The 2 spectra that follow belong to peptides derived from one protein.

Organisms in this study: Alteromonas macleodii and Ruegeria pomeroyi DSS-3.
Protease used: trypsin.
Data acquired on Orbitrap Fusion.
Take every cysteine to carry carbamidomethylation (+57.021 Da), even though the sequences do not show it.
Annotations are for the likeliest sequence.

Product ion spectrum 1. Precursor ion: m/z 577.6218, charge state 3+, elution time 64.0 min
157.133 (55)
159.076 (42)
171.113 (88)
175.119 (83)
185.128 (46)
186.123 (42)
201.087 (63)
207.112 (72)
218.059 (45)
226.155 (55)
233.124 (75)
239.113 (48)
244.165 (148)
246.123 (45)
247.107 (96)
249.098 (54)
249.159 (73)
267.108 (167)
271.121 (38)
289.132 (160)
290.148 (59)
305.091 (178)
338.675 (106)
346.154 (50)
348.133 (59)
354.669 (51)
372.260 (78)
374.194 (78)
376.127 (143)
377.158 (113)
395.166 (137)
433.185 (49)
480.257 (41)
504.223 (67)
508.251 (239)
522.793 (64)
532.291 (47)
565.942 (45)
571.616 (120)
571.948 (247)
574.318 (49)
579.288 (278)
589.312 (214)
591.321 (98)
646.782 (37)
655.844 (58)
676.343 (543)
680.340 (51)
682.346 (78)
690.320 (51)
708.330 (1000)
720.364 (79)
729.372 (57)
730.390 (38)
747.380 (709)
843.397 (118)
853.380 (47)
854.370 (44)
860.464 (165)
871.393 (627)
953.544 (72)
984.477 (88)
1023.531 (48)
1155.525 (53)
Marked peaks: 157.133: int. LA-CO | 159.076: int. AS | 185.128: int. LA | 201.087: int. AE | 218.059: int. GC | 226.155: y2-H2O | 239.113: a2 | 244.165: y2 | 249.098: b2-H2O | 267.108: b2 | 289.132: int. CK | 290.148: b5++ | 305.091: int. SGC | 338.675: y6++ | 346.154: b6-NH3++ | 354.669: b6++ | 372.260: y3 | 374.194: y7++ | 376.127: int. ASGC | 377.158: b3-H2O | 395.166: b3 | 433.185: int. SGCK | 480.257: a4 | 508.251: b4 | 532.291: y4 | 571.616: p-H2O+++ | 571.948: p-NH3+++ | 579.288: b5 | 589.312: y5 | 676.343: y6 | 680.340: a6 | 690.320: b6-H2O | 708.330: b6 | 729.372: y7-H2O | 747.380: y7 | 843.397: a7 | 853.380: b7-H2O | 854.370: b7-NH3 | 860.464: y8 | 871.393: b7 | 984.477: b8 | 1023.531: y9
Leading candidate: HEQLAEYLASGCKPK - almost certain, 99%

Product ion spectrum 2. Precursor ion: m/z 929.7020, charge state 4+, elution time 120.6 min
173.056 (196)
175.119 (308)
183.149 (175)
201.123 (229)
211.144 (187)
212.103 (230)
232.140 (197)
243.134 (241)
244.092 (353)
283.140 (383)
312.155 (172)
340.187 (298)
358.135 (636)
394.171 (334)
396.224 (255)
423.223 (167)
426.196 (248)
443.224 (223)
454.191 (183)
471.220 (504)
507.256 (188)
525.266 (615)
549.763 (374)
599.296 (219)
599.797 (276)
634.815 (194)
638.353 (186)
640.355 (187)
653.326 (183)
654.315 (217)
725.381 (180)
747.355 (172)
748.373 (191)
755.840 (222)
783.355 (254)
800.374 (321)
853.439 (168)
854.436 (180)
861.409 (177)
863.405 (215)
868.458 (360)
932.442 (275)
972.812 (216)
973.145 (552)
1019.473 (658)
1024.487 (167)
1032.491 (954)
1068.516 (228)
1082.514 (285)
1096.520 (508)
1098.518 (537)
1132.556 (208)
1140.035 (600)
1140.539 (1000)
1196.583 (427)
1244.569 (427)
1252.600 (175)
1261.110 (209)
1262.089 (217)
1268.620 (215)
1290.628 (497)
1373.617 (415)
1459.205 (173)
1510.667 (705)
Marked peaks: 173.056: b2 | 175.119: y1 | 183.149: int. PL-CO | 201.123: int. IS | 211.144: int. PL | 212.103: int. PGG | 243.134: int. LE | 244.092: b3 | 283.140: int. PGGA | 340.187: int. LEP | 358.135: b4 | 396.224: int. PGGAL | 443.224: a5 | 454.191: b5-NH3 | 471.220: b5 | 525.266: int. PGGALE | 640.355: y5 | 653.326: b7-H2O | 654.315: b7-NH3 | 755.840: y12++ | 783.355: b8-NH3 | 800.374: b8 | 868.458: y7 | 972.812: y27+++ | 973.145: y27+++ isotope | 1032.491: y17++ | 1082.514: b12 | 1096.520: y19++ | 1140.035: y20++ | 1140.539: y20++ isotope | 1196.583: y21++ | 1244.569: y10 | 1252.600: y22-NH3++ | 1261.110: y22++ | 1373.617: y11 | 1510.667: y12
Leading candidate: DGANISLEPGGALELSGAPLETIHETCDEVNTHLR - almost certain, 99%
Apparently also in the isolation window: AASRPVNDSAEVAQVGTISANGESEIGR [z=3] - 232.140: y2 | 861.409: y8 | 932.442: y9 | 1019.473: y10 | 1098.518: b11 | 1132.556: y11 | 1268.620: b13 | 1290.628: y13

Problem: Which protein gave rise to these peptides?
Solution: Glutamate--cysteine ligase (gshA, Q5LMD8, Ruegeria pomeroyi).

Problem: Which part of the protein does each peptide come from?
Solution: HEQLAEYLASGCKPK (14-28), DGANISLEPGGALELSGAPLETIHETCDEVNTHLR (86-120).

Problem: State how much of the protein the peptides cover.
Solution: The coverage comes to 50 of 456 residues, or 11%.